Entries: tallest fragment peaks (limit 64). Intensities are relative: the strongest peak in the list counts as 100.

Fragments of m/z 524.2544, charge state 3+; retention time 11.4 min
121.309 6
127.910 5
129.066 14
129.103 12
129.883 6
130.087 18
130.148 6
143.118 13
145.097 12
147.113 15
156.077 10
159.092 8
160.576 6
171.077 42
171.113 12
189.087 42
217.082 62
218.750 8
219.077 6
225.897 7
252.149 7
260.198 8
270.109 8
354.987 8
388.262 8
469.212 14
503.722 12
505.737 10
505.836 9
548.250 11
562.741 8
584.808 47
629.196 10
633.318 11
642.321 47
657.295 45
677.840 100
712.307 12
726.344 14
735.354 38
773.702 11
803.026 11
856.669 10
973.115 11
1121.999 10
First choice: TDADGVRHDGAESLK
Match probability: 99%
PTMs: none | Explained intensity: 58% | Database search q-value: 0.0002 | From protein: Adenylyl-sulfate reductase subunit alpha (THSYN_16400, A0A2K8UBE1) | Organism: Candidatus Thiodictyon | Neutral mass: 1569.741 Da | Order not fixed by the main ion series: G5-A11, E12-S13
Fragment ions: y1 = 147.11, y2 = 260.20, y11²⁺ = 584.81, y12²⁺ = 642.32, y13²⁺ = 677.84, y14²⁺ = 735.35, b2 = 217.08, b11²⁺ = 548.25, y1-H2O = 129.10, y1-NH3 = 130.09, y12-H2O²⁺ = 633.32, y14-H2O²⁺ = 726.34, b3-H2O = 270.11, b10-H2O²⁺ = 503.72, a2 = 189.09, int. GA = 129.07

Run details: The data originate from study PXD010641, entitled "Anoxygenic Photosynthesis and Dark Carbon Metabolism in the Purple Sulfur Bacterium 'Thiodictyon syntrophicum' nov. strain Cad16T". The sample was prepared from Candidatus Thiodictyon syntrophicum str. Cad16. Sample details: strain: Cad16T; genome: GCA_002813775.1; material: cells from in situ dialysis bag culture; medium: autotrophic Pfennig's medium II; setting: Lake Cadagno chemocline, in situ. The digesting enzyme was trypsin. Spectra were recorded on Q Exactive using HCD fragmentation.